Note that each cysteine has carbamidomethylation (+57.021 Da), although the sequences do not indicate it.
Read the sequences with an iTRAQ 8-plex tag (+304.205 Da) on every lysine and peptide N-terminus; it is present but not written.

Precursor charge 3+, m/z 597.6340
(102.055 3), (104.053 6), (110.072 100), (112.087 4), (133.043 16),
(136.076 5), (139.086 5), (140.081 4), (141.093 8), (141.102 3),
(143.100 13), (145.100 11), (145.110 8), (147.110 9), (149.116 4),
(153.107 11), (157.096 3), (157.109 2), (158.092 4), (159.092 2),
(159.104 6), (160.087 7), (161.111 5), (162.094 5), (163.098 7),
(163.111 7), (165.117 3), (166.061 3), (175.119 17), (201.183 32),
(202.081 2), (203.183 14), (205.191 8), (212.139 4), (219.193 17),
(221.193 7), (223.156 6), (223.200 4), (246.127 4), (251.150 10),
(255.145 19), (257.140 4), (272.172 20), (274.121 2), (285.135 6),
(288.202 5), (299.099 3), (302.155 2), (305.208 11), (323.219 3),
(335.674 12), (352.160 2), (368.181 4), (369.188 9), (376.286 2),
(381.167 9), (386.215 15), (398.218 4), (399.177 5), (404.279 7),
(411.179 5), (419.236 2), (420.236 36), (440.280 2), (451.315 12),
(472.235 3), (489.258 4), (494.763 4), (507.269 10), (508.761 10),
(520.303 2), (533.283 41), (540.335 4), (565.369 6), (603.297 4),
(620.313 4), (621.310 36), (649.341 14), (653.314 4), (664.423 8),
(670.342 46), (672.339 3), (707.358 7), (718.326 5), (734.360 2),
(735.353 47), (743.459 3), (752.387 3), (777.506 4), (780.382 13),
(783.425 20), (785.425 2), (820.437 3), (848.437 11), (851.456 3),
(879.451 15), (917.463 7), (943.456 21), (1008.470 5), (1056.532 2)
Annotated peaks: y(1) (175.12), y(2) (272.17), y(3) (386.22), y(4) (533.28), y(5) (670.34), y(5)²⁺ (335.67), y(6) (783.43), y(7) (943.46), y(7)²⁺ (472.24), y(8) (1056.53), b(1) (420.24), b(2) (507.27), b(3) (621.31), b(4) (735.35), b(5) (848.44), b(6) (1008.47), y(1)-H2O (157.11), y(1)-NH3 (158.09), y(2)-NH3 (255.15), y(3)-NH3 (369.19), y(5)-NH3 (653.31), b(2)-H2O (489.26), b(3)-H2O (603.30), b(4)-NH3 (718.33), a(4) (707.36), internal SN (202.08), internal LH-CO (223.16), internal LC-CO (246.13), internal LH (251.15), internal HF-CO (257.14), internal LC (274.12), internal HF (285.14), internal LHF (398.22), internal HFN (399.18), internal CLH (411.18), imm(H) (110.07), imm(R-NH3) (112.09), imm(C(cam)) (133.04)
Top candidate: DSNNLCLHFNPR
Reliability: secure
Formula: C69[13C]7H119N24[15N]O23S
Calculated monoisotopic mass: 1789.8837 Da
Precursor error: -1.9 ppm
Bonds covered: 11 of 11
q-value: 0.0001
Protein: Galectin-1 (LGALS1, P09382)
Residues: 38-49
Protein's organism: Homo sapiens
Measured neutral mass: 1789.880 Da
Residues the ladder does not order: none

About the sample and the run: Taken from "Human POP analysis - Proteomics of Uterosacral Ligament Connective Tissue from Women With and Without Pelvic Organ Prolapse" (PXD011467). Sample organism: Homo sapiens. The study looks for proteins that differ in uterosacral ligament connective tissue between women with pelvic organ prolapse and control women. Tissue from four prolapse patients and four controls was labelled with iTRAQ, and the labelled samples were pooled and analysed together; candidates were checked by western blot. Experimental condition: material: uterosacral ligament connective tissue. Digestion: trypsin. Instrument = Q Exactive.